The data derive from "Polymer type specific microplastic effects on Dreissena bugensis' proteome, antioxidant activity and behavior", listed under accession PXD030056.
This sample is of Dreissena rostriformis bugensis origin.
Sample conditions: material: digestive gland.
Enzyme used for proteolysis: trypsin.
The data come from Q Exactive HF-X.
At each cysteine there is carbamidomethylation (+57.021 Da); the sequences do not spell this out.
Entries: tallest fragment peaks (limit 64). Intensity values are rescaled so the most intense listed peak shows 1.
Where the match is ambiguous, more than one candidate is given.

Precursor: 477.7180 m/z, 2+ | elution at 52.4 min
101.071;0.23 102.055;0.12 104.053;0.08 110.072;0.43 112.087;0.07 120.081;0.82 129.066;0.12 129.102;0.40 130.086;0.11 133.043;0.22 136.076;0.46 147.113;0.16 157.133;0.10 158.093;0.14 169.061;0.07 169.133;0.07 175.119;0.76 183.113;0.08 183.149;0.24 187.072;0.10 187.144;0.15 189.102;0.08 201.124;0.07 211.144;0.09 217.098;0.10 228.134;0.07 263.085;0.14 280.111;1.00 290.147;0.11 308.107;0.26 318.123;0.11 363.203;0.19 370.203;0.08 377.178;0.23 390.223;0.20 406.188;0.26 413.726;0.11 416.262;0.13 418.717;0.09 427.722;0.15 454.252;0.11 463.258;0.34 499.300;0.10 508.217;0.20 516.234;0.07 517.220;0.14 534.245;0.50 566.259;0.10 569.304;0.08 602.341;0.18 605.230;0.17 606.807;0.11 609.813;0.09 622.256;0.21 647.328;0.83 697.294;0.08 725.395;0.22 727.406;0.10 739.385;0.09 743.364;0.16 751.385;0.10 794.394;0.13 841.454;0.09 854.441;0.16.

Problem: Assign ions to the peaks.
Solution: 175.119 y1; 406.188 y3; 534.245 y4; 647.328 y5; 794.394 y6; 308.107 b2; 158.093 y1-NH3; 318.123 y2-NH3; 516.234 y4-H2O; 517.220 y4-NH3; 133.043 a1; 280.111 a2; 101.071 Imm-Q; 112.087 Imm-R-NH3; 120.081 Imm-F

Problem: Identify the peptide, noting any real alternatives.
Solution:
- CFIQACR - 98%

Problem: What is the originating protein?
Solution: Caspase family p20 domain-containing protein (DPMN_015866, A0A9D4NDG6, Dreissena polymorpha), residues 121 to 127 (other genes whose proteins hold it: 8).

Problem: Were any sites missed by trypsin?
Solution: It has none.

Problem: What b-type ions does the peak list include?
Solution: b2.